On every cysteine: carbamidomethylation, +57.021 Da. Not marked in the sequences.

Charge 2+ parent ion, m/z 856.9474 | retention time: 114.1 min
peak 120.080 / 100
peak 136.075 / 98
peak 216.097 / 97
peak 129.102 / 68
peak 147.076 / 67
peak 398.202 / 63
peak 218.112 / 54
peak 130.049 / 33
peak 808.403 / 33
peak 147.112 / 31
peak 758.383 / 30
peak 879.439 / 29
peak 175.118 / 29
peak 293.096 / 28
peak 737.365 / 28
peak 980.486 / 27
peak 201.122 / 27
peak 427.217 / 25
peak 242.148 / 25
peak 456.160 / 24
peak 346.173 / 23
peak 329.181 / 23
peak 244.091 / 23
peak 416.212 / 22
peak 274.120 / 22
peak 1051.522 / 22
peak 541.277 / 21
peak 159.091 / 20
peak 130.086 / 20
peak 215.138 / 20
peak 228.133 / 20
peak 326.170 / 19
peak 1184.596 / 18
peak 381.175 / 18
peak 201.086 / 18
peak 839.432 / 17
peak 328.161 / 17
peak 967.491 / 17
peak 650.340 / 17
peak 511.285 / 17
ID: TNISLPLDTPAMLQAQ - 0.99
Calculated mass: 1711.8815 Da
Precursor error: -0.7 ppm
Explained intensity: 42%
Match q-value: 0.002
Source protein: Nebulin (Neb, A0A571BF58)
Organism: Mus musculus
Precursor neutral mass: 1711.880 Da
Peptide ends: one end was not made by the enzyme
Order not shown by the fragments: T1-N2, P6-T9, P10-L13
Matched peaks: y(1)-NH3+ at 130.049 | y(1)+ at 147.076 | y(2)-NH3+ at 201.086 | b(2)+ at 216.097 | y(2)+ at 218.112 | int(PLD) at 326.170 | y(3)-H2O+ at 328.161 | b(3)+ at 329.181 | y(3)+ at 346.173 | b(4)-H2O+ at 398.202 | b(4)+ at 416.212 | int(PLDT) at 427.217 | b(5)-H2O+ at 511.285 | int(PAMLQ) at 541.277 | y(7)+ at 758.383 | y(11)+ at 1184.596

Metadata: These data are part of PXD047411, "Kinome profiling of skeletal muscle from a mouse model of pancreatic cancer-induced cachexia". Sample source (organism): Mus musculus. Conditions of this sample: strain: C57BL/6J; material: quadriceps muscle; extract: multiplexed kinase inhibitor bead enrichment. Cleavage enzyme: trypsin. Peptides were fragmented with HCD and the spectra were recorded on Q Exactive HF.